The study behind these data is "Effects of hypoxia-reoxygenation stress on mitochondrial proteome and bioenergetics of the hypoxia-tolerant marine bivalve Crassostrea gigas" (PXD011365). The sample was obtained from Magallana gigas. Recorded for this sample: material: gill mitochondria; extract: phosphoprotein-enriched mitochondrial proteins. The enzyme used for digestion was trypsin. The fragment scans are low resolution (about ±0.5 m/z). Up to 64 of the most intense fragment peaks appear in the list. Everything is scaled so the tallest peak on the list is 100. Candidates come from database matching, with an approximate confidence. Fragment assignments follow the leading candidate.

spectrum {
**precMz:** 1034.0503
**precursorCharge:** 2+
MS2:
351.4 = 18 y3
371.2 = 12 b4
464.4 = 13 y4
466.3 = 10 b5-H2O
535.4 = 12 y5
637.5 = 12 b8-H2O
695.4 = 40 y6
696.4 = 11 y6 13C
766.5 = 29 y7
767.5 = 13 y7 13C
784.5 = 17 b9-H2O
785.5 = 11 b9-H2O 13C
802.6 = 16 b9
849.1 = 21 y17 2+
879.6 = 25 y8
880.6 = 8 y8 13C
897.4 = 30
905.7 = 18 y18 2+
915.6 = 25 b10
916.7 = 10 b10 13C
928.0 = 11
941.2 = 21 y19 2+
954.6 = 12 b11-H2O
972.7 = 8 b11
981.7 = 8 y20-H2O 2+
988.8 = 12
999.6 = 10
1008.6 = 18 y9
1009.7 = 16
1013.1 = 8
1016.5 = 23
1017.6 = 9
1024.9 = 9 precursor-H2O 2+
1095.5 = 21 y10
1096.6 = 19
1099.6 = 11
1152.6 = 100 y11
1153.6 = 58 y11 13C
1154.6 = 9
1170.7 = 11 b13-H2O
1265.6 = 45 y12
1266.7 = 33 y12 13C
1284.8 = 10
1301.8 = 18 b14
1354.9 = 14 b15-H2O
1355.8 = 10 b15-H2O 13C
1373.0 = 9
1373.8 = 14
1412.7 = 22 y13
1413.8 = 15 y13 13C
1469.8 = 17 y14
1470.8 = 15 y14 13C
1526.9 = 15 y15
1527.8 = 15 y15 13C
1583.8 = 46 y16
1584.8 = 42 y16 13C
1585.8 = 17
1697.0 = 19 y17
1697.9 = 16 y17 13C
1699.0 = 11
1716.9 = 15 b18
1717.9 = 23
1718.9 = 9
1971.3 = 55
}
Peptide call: SVAIIGGGFLGSELAC[+57.0215]ALGFK
Confidence: firm, 99%
Modified residues: carbamidomethylation on C16; Chemical formula: C94H151N23O27S; Calculated monoisotopic mass: 2066.0870 Da; Precursor mass error: -0.5 ppm; Explained intensity: 76%; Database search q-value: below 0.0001; Order not shown by the fragments: S1-V2, G19-K21